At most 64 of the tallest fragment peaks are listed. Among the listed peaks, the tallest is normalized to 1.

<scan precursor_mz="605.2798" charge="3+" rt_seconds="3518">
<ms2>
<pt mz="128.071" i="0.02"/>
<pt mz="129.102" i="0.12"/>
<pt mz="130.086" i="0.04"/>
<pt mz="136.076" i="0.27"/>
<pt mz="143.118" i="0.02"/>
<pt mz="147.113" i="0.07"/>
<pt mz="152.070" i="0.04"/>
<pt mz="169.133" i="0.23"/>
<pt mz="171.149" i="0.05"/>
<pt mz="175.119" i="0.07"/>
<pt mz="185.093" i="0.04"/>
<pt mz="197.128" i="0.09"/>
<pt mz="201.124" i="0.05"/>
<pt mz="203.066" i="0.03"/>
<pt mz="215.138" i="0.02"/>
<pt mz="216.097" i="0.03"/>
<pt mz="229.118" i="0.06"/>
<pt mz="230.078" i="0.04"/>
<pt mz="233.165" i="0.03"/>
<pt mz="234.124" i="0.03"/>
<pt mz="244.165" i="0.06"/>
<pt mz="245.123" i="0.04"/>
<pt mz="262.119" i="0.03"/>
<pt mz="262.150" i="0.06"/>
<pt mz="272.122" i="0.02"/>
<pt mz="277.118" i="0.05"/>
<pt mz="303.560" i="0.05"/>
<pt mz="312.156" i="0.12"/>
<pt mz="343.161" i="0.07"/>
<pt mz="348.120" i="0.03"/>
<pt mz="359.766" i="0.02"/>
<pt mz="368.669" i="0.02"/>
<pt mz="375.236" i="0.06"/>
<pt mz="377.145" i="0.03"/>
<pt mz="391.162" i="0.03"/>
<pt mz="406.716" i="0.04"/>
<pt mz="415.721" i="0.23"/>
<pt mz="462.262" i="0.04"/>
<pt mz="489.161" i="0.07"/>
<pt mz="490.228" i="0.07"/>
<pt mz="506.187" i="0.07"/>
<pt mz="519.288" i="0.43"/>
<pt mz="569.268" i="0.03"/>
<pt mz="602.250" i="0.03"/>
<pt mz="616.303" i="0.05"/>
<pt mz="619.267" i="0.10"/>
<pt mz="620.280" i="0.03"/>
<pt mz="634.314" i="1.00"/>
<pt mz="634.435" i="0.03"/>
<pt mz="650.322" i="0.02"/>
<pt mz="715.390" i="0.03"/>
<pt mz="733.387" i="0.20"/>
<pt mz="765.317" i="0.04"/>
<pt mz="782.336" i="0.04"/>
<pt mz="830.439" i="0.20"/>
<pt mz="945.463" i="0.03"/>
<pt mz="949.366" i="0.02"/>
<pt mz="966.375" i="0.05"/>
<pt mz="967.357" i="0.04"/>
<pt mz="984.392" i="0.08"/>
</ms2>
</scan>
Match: IDNFEYSDPVDGSISR
Match probability: 0.99
PTMs: none
Formula: C78H116N20O30
Calculated mass: 1812.8166 Da
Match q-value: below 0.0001
Protein match: Phosphoglucomutase-1 (PGM1, Q08DP0)
Protein positions: 471-486
Neutral mass: 1812.818 Da
Ion assignments: 175.119 -> y(1); 262.150 -> y(2); 375.236 -> y(3); 462.262 -> y(4); 519.288 -> y(5); 634.314 -> y(6); 733.387 -> y(7); 830.439 -> y(8); 415.721 -> y(8)^2+; 945.463 -> y(9); 229.118 -> b(2); 343.161 -> b(3); 490.228 -> b(4); 619.267 -> b(5); 782.336 -> b(6); 984.392 -> b(8); 245.123 -> y(2)-17; 616.303 -> y(6)-18; 406.716 -> y(8)-18^2+; 602.250 -> b(5)-17; 765.317 -> b(6)-17; 966.375 -> b(8)-18; 967.357 -> b(8)-17; 201.124 -> a(2); 169.133 -> int. PV-28; 197.128 -> int. PV; 203.066 -> int. SD; 230.078 -> int. DN; 234.124 -> int. NF-28; 262.119 -> int. NF; 272.122 -> int. VDG; 277.118 -> int. FE; 312.156 -> int. DPV; 377.145 -> int. DNF; 391.162 -> int. NFE; 506.187 -> int. DNFE; 136.076 -> Y immonium

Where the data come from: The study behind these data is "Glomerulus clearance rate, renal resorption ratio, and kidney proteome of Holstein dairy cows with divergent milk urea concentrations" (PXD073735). The biological material was derived from Bos taurus. Cleavage enzyme: trypsin. Instrument used: Q Exactive HF.